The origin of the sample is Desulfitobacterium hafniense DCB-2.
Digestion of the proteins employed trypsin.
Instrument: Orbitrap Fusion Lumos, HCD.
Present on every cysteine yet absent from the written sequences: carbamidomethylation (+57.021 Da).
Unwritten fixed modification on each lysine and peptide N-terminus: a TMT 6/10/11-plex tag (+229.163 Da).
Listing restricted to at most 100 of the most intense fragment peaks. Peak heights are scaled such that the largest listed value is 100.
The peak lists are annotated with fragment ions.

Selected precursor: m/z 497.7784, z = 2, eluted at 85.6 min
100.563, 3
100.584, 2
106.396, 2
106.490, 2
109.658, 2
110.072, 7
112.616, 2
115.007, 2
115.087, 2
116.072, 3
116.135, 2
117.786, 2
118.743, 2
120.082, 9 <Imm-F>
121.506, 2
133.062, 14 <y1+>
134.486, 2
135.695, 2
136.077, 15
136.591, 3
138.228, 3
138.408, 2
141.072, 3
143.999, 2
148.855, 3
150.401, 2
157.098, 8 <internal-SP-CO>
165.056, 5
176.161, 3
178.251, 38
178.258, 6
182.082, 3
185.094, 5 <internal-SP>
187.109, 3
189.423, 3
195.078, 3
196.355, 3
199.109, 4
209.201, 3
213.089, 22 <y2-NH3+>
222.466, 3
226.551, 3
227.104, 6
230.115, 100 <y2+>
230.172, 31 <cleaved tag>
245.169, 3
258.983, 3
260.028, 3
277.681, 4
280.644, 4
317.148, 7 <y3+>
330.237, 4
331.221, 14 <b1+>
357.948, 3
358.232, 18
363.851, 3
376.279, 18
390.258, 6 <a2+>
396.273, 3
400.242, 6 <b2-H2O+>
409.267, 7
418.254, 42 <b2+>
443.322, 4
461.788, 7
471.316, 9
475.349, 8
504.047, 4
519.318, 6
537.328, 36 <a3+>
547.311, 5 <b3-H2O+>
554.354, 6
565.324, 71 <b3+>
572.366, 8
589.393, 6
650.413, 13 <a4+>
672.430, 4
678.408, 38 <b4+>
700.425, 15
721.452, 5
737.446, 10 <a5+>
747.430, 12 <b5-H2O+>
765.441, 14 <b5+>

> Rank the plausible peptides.
1. TSFLSPN: 0.98

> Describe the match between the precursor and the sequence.
Error in ppm: +8.9 (calculated m/z 497.7740).